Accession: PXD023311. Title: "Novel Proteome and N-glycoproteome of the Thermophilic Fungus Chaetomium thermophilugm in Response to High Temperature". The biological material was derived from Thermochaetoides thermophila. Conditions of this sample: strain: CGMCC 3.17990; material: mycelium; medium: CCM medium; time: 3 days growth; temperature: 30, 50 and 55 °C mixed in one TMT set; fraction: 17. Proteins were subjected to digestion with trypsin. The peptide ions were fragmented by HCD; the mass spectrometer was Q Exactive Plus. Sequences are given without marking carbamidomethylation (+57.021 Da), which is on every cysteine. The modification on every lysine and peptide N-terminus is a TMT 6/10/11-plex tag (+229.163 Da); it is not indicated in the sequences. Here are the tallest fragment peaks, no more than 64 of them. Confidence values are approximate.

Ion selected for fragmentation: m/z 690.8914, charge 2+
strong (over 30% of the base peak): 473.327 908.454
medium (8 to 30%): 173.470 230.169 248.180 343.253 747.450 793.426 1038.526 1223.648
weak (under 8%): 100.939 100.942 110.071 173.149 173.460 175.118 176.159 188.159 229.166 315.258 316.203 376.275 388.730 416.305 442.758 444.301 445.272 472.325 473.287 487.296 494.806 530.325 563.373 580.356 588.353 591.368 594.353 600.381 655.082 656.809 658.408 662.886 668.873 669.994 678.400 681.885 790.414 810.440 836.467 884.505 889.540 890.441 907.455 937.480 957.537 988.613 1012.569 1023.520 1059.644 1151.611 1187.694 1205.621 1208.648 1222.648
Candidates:
1. LTFSDDPK 99%
Modifications: only the fixed ones
Molecular formula: C57[13C]8H103N11[15N]2O19
Calculated mass: 1379.7702 Da
Cleavages seen: 7 of 7
Protein match: Alpha-glucuronidase (aguA, G0S1X2)
Protein's organism: Chaetomium thermophilum
Explained peaks:
y_1 376.28
y_2 473.33
y_3 588.35
y_5 790.41
y_6 937.48
y_7 1038.53
b_1 343.25
b_2 444.30
b_3 591.37
b_4 678.40
b_5 793.43
b_6 908.45
b_6-H2O 890.44
a_1 315.26
a_2 416.31
a_3 563.37
prec-H2O 2+ 681.89
whole tag 230.17